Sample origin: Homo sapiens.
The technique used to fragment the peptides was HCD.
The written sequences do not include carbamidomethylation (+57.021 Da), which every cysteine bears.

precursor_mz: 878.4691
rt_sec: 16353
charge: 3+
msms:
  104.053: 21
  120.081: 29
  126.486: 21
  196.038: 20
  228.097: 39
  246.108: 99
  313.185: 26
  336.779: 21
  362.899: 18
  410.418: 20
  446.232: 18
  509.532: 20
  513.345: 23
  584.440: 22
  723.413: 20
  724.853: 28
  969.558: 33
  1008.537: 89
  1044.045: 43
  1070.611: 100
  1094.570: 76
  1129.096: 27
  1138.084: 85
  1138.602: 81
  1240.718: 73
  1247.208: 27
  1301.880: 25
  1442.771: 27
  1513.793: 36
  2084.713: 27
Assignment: SGTLSTASTSINAMAAVTVEDLIKPR [good]
PTMs: none
Theoretical neutral mass: 2632.3742 Da
Precursor error: +4.3 ppm
Explained intensity: 63%
Bonds covered: 10 of 25
Organism: Homo sapiens
Measured neutral mass: 2632.385 Da
Order taken from the database: S1-T3, S8-A13, M14-A15, A16-V17, V19-L22, I23-R26
Peak identities: 513.35 is y4; 969.56 is y8; 1070.61 is y9 +T; 1240.72 is y11 +AV; 1442.77 is y13 +MA; 1008.54 is y19^2; 1044.05 is y20^2 +A; 1094.57 is y21^2 +T; 1138.08 is y22^2 +S; 246.11 is b3 +SGT; 446.23 is b5 +LS; 1129.10 is y22-H2O^2; 228.10 is b3-H2O; 104.05 is immonium M